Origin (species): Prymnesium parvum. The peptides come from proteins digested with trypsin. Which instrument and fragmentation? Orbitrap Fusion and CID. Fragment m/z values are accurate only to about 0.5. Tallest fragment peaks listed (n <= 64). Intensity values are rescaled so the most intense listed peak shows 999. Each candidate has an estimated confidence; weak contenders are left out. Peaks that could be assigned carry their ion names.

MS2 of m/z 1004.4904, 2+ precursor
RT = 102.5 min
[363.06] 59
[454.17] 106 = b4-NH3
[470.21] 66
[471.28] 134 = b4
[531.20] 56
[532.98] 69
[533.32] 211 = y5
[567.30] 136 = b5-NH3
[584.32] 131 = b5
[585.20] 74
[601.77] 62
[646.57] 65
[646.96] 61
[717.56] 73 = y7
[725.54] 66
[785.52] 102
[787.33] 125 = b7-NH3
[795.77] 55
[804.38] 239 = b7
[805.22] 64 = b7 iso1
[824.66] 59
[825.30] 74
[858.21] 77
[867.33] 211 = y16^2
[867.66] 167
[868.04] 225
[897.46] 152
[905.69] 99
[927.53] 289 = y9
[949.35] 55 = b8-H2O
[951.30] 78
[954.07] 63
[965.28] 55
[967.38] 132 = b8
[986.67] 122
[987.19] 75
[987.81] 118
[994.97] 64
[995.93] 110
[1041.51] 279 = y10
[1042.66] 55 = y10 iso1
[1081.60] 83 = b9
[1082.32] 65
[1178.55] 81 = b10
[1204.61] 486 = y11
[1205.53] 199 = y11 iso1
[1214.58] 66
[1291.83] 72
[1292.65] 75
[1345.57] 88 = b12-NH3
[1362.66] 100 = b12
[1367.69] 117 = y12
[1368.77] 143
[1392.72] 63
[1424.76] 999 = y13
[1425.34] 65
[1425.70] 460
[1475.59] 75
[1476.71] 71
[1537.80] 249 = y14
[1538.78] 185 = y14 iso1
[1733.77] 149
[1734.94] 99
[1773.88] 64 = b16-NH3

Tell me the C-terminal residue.
Lysine (K).

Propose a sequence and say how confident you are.
C[+57.0215]NPVIGYYNPLALGEEAK [high]

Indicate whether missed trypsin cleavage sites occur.
No missed sites.

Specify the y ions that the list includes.
y5, y7, y9, y10, y11, y12, y13, y14 and y16.

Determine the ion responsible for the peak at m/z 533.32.
The annotation at m/z 533.32 is y5, which stands for the last 5 residues (GEEAK), charge 1+.

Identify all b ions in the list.
b4, b5, b7, b8, b9, b10 and b12.